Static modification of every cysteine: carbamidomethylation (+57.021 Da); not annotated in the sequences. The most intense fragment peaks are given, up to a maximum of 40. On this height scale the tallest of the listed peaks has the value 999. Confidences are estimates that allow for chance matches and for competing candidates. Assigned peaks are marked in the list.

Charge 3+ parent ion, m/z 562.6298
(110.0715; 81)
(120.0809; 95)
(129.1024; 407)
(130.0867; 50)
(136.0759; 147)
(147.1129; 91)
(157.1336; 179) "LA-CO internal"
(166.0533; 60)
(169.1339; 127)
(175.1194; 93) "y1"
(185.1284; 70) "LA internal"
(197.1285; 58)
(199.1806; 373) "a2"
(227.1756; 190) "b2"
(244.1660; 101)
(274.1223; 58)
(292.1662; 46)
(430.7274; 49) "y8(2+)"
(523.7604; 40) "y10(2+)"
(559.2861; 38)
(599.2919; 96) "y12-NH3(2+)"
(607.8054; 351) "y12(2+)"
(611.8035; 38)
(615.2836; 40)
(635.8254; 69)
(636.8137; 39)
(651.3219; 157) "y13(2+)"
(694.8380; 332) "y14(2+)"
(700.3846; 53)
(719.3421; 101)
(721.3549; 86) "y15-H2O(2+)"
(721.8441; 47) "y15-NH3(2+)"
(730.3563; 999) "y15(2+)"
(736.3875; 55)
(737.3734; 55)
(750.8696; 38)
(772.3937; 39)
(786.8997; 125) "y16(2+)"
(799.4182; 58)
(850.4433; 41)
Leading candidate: LLASSPAGEAGSWGRAR
P(correct): 99%
Other contenders: -
Modifications: none | Formula: C72H116N24O23 | Explained intensity: 62%

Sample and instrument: Recorded for this sample: run type: standard. The fragments were produced by HCD. Origin: chemical peptide synthesis.